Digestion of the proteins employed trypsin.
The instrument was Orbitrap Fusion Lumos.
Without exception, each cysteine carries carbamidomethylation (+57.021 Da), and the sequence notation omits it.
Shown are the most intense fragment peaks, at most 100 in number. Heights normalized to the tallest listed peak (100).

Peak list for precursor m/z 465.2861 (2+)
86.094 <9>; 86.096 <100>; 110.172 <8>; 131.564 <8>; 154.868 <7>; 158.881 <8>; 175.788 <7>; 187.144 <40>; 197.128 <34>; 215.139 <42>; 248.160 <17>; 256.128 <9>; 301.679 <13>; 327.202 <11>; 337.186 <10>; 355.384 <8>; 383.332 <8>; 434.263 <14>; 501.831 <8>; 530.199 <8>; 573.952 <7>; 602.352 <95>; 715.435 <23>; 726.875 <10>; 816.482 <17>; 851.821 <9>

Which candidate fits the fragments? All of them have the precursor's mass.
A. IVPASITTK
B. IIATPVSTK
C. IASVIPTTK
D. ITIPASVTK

Candidate D: ITIPASVTK. Number of matched b and y ions: 2 for A, 3 for B, 2 for C and 7 for D.

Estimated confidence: 0.99
Assignments:
mz,ion
248.16,y2
434.26,y4
602.35,y6
301.68,y6²⁺
715.44,y7
816.48,y8
215.14,b2
197.13,b2-H2O
187.14,a2
256.13,internal PAS
86.10,L/I immonium